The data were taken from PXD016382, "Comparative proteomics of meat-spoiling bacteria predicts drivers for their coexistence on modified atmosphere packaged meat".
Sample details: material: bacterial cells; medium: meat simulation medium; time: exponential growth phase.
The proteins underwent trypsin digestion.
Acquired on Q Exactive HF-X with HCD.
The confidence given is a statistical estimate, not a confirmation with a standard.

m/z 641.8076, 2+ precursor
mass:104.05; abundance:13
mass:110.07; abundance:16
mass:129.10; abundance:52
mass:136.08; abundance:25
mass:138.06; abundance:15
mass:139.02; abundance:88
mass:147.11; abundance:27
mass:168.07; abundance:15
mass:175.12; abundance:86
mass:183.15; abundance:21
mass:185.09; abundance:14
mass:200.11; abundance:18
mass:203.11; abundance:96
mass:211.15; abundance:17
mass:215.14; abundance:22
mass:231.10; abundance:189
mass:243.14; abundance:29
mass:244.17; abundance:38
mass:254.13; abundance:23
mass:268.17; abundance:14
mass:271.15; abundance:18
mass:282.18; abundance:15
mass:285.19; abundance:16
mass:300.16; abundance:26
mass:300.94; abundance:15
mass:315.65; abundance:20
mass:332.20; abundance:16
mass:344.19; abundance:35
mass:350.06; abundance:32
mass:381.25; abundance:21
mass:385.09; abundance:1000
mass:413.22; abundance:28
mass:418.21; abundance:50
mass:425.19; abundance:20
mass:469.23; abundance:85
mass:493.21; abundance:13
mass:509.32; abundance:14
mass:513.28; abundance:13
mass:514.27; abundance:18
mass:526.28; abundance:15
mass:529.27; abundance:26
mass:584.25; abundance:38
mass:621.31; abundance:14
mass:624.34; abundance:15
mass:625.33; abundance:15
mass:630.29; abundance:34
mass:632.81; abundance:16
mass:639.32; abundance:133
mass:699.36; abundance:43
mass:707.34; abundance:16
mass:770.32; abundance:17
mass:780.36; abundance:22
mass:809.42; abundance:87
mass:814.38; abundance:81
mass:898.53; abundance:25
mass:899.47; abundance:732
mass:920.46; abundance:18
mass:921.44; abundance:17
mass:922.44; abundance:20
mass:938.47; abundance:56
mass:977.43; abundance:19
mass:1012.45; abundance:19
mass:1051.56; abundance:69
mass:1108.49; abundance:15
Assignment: GGRIEADDYMR, highly likely, 90%
Modified residues: none
Calculated monoisotopic mass: 1281.5772 Da
Precursor mass error: +18.3 ppm
Share of listed intensity explained: 13%
Bonds covered: 6 of 10
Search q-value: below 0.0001
Precursor neutral mass: 1281.601 Da
Order taken from the database: G1-R3, I4-E5, A6-D7
Assigned peaks: 104.05 imm M, 136.08 imm Y, 175.12 y1, 254.13 b3-NH3, 271.15 b3, 469.23 y3, 513.28 b5, 584.25 y4, 699.36 b7, 770.32 y6, 814.38 b8, 977.43 b9, 1012.45 y8, 1108.49 b10